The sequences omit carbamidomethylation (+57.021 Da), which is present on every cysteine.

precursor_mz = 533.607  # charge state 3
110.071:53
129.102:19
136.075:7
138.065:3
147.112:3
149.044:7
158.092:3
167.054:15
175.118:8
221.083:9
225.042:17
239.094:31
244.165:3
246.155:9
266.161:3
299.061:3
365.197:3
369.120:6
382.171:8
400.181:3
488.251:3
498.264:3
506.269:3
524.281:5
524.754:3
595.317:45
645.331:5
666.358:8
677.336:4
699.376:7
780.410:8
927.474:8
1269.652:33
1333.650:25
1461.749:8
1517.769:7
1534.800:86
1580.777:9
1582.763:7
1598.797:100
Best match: HKNEM[+15.9949]LRVEAEAR
Probability correct: 90%
Also possible: n/a
Formula: C65H111N23O22S | Explained intensity: 42% | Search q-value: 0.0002 | Order not shown by the fragments: N3-E11
Peak labels:
110.071:53 (immonium H)
129.102:19 (?)
136.075:7 (?)
138.065:3 (?)
147.112:3 (?)
149.044:7 (?)
158.092:3 (y1-NH3)
167.054:15 (?)
175.118:8 (y1)
221.083:9 (?)
225.042:17 (?)
239.094:31 (?)
244.165:3 (?)
246.155:9 (y2)
266.161:3 (b2)
299.061:3 (?)
365.197:3 (?)
369.120:6 (?)
382.171:8 (?)
400.181:3 (?)
488.251:3 (?)
498.264:3 (?)
506.269:3 (?)
524.281:5 (?)
524.754:3 (?)
595.317:45 (?)
645.331:5 (?)
666.358:8 (?)
677.336:4 (b11(2+))
699.376:7 (?)
780.410:8 (?)
927.474:8 (?)
1269.652:33 (y11-CH4SO)
1333.650:25 (y11)
1461.749:8 (y12)
1517.769:7 (?)
1534.800:86 (?)
1580.777:9 (?)
1582.763:7 (?)
1598.797:100 (parent)

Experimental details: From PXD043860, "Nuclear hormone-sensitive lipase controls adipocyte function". The material is from Homo sapiens. The proteins underwent trypsin digestion. Acquisition instrument: Q Exactive. Processing: isotope clusters collapsed and converted to charge 1; other peaks left as measured.